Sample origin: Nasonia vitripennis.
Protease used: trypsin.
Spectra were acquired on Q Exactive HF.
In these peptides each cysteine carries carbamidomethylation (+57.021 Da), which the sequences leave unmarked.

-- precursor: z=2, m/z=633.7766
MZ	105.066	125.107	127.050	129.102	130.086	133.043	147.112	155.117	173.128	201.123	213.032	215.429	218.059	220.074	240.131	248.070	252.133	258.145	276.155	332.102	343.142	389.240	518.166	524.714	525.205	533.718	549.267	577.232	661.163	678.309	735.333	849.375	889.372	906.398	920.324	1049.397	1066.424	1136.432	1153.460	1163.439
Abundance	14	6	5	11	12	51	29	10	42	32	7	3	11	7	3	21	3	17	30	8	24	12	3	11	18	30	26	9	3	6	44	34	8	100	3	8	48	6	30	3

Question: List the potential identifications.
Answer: LSCGNGECIEK
Reliability: firm, 99%

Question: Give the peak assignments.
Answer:
ion	m/z
y1-H2O	129.10
y1-NH3	130.09
immonium C(cam)	133.04
y1	147.11
a2	173.13
b2	201.12
internal CG	218.06
internal SC-CO	220.07
internal SC	248.07
y2-H2O	258.15
y2	276.16
internal CGN	332.10
b3-H2O	343.14
y3	389.24
y9-H2O²⁺	524.71
y9-NH3²⁺	525.21
y9²⁺	533.72
y4	549.27
y10²⁺	577.23
y5	678.31
y6	735.33
y7	849.38
y8-NH3	889.37
y8	906.40
y9-NH3	1049.40
y9	1066.42
y10-NH3	1136.43
y10	1153.46

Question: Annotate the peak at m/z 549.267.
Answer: m/z 549.267, ion y4, the last 4 residues (CIEK), charge 1+.

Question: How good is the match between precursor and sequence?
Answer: Error in ppm: +0.5 (calculated m/z 633.7763).

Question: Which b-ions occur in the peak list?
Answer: b2.